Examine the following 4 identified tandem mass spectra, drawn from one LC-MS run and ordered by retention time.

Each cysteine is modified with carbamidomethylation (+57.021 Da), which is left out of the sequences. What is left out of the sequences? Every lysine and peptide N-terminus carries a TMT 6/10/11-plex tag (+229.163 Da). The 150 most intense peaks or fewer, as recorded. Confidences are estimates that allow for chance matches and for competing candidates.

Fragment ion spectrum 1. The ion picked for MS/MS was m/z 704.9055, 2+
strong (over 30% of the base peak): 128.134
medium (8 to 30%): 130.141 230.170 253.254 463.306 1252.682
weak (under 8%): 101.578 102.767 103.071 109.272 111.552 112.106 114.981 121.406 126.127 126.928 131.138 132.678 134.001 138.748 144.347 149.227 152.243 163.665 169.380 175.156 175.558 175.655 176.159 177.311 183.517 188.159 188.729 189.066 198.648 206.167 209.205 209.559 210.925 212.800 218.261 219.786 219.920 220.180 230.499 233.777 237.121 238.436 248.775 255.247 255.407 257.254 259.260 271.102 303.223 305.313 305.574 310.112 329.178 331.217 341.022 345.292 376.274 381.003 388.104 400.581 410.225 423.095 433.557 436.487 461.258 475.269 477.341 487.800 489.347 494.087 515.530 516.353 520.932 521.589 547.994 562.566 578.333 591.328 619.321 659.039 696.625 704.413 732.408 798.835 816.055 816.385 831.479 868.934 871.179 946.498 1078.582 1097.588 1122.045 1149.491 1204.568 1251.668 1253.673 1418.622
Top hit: TGSGSIVDSK - firm, 99%
Molecular formula: C54[13C]8H107N13[15N]2O21
Monoisotopic mass: 1407.7975 Da
Protein match: Uncharacterized protein (MGAL_10B054671, A0A8B6E647)
Residues: 1963-1972
Residues whose order the peaks leave open: G2-S3, G4-S5
Peak identities:
- 126.13: tag reporter
- 128.13: tag reporter
- 130.14: tag reporter
- 131.14: tag reporter
- 230.17: intact tag
- 303.22: a(1)
- 331.22: b(1)
- 376.27: y(1)
- 463.31: y(2)
- 475.27: b(3)
- 578.33: y(3)
- 591.33: a(5)
- 619.32: b(5)
- 704.41: a(6)
- 732.41: b(6)
- 831.48: b(7)
- 946.50: b(8)
- 1078.58: y(9)

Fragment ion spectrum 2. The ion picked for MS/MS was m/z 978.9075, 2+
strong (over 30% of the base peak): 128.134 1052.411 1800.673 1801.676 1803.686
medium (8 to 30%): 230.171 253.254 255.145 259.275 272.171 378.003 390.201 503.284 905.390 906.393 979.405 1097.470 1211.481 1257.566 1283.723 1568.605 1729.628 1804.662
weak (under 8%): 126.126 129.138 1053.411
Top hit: CLCNCDASWECPR - good, 90%
Molecular formula: C75[13C]4H122N23[15N]O26S4
Monoisotopic mass: 1955.7949 Da
Protein match: Uncharacterized protein (MGAL_10B054671, A0A8B6E647)
Residues: 1279-1291
Residues whose order the peaks leave open: C3-D6, A7-C11, P12-R13
Peak identities:
- 126.13: tag reporter
- 128.13: tag reporter
- 129.14: tag reporter
- 230.17: intact tag
- 255.15: y(2)-NH3
- 272.17: y(2)
- 390.20: b(1)
- 503.28: b(2)
- 905.39: y(7)
- 906.39: y(7) isotope
- 1052.41: b(6)
- 1053.41: b(6) isotope

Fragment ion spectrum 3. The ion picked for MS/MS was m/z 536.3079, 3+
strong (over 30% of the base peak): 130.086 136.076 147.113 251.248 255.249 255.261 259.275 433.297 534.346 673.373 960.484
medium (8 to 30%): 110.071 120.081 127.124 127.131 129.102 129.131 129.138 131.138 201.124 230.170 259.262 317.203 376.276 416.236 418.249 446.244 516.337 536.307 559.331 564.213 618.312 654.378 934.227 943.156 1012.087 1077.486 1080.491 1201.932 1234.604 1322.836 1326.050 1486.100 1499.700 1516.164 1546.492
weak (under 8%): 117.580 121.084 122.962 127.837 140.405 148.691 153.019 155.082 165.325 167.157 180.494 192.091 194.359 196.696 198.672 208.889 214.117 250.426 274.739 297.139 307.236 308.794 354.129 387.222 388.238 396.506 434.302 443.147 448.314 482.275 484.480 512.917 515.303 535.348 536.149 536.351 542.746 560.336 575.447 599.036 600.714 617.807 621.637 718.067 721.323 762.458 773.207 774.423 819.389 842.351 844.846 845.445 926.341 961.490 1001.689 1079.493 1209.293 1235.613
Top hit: SELNTADITGK - firm, 99%
Molecular formula: C63[13C]8H121N15[15N]2O24
Monoisotopic mass: 1605.8979 Da
Protein match: Uncharacterized protein (MGAL_10B007857, A0A8B6DKJ4)
Residues: 314-324
Residues whose order the peaks leave open: none
Peak identities:
- 127.12: tag reporter
- 127.13: tag reporter
- 129.13: tag reporter
- 129.14: tag reporter
- 131.14: tag reporter
- 230.17: intact tag
- 317.20: b(1)
- 376.28: y(1)
- 418.25: a(2)
- 433.30: y(2)
- 434.30: y(2) isotope
- 446.24: b(2)
- 516.34: y(3)-H2O
- 534.35: y(3)
- 535.35: y(3) isotope
- 536.31: precursor^3+
- 559.33: b(3)
- 560.34: b(3) isotope
- 673.37: b(4)
- 762.46: y(5)
- 774.42: b(5)
- 960.48: b(7)
- 961.49: b(7) isotope

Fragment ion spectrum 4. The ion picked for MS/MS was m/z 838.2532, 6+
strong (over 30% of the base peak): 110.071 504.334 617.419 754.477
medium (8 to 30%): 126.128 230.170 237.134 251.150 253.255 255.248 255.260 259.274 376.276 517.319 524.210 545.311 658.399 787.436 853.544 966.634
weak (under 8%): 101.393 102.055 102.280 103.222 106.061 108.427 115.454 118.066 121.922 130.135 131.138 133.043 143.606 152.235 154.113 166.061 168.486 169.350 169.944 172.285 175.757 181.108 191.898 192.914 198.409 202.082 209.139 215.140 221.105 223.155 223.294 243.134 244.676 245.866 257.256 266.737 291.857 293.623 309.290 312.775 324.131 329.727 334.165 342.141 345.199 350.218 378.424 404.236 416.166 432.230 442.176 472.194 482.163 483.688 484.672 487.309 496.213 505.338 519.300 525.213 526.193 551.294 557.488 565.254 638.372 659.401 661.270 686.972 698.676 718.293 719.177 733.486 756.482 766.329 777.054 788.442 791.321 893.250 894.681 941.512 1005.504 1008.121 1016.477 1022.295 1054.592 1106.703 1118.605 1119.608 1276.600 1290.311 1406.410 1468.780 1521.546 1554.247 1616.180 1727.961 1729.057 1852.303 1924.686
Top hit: DSILEM(+15.99)ALHVNDHDEM(+15.99)IIHADAEHLELGCASNSEIVHLQK - good, 85%
Molecular formula: C208[13C]8H345N57[15N]2O72S3
Monoisotopic mass: 5023.4520 Da
Residues whose order the peaks leave open: M6-A7, H9-N11, D12-E34
Peak identities:
- 102.06: imm E
- 110.07: imm H
- 126.13: tag reporter
- 130.14: tag reporter
- 131.14: tag reporter
- 133.04: imm C(cam)
- 202.08: internal-SN
- 209.14: internal-HV-CO
- 215.14: internal-LE-CO
- 223.16: internal-LH-CO
- 230.17: intact tag
- 237.13: internal-HV
- 243.13: internal-LE
- 251.15: internal-LH
- 324.13: internal-HAD
- 345.20: b(1)
- 350.22: internal-LHV
- 376.28: y(1)
- 404.24: a(2)
- 432.23: b(2)
- 482.16: internal-NDHD
- 487.31: y(2)-NH3
- 504.33: y(2)
- 505.34: y(2) isotope
- 517.32: a(3)
- 545.31: b(3)
- 617.42: y(3)
- 658.40: b(4)
- 659.40: b(4) isotope
- 754.48: y(4)
- 787.44: b(5)
- 788.44: b(5) isotope
- 853.54: y(5)
- 941.51: b(7)-CH4SO
- 966.63: y(6)
- 1005.50: b(7)
- 1054.59: b(8)-CH4SO
- 1118.61: b(8)
- 1119.61: b(8) isotope
- 1468.78: b(11)

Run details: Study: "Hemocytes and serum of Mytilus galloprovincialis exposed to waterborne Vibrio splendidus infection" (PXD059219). In terms of species, the sample is from Mytilus galloprovincialis. Protein digestion was performed with trypsin. Instrument: LTQ Orbitrap Elite.